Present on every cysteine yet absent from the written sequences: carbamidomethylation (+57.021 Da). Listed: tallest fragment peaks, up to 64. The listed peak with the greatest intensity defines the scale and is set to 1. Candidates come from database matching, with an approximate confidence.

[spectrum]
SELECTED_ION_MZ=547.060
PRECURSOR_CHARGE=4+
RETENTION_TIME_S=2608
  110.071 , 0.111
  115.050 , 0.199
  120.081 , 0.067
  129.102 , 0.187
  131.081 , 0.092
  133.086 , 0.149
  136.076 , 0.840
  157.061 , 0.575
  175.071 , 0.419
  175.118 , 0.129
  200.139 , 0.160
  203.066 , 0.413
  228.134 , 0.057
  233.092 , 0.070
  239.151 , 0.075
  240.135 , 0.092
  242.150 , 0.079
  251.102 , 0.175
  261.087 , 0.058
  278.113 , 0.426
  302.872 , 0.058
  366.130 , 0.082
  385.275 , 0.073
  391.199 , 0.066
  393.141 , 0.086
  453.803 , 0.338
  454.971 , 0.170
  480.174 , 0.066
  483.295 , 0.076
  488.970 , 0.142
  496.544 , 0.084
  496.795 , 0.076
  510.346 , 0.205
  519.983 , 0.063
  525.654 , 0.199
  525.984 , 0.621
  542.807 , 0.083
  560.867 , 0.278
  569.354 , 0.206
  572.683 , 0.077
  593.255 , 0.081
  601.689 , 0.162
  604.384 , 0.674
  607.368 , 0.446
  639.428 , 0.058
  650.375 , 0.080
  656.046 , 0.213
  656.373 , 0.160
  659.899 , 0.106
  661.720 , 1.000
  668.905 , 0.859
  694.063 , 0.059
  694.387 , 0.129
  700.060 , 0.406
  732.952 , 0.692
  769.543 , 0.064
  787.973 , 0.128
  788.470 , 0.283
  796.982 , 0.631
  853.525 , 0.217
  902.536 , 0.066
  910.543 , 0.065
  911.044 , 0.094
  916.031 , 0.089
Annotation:
y1+	175.12
y6+	769.54
y6++	385.28
y7++	453.80
y7+++	302.87
y8++	510.35
y9++	560.87
y10++	604.38
y11++	668.91
y12++	732.95
y12+++	488.97
y13++	796.98
y14++	853.53
y14+++	569.35
y15++	910.54
y15+++	607.37
y16+++	661.72
y16++++	496.54
y17+++	700.06
b2+	203.07
b3+	366.13
b4+	480.17
b5+	593.26
y5-NH3+	639.43
y11-H2O++	659.90
y13-H2O++	787.97
y13-NH3++	788.47
a2+	175.07
precursor-NH3++++	542.81
internal NI-CO	200.14
internal NI	228.13
internal IQ	242.15
internal YN	278.11
internal YNI	391.20
internal DYN	393.14
H immonium	110.07
Y immonium	136.08
y16++++ iso1	496.80
y15++ iso1	911.04
Best match: SDYNIQKESTLHLVLRLR (90%)
Matched intensity: 72%; Precursor neutral mass: 2184.211 Da; Residues whose order the peaks leave open: L13-L17

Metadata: The biological source of the sample is Homo sapiens. Peptides were fragmented with HCD.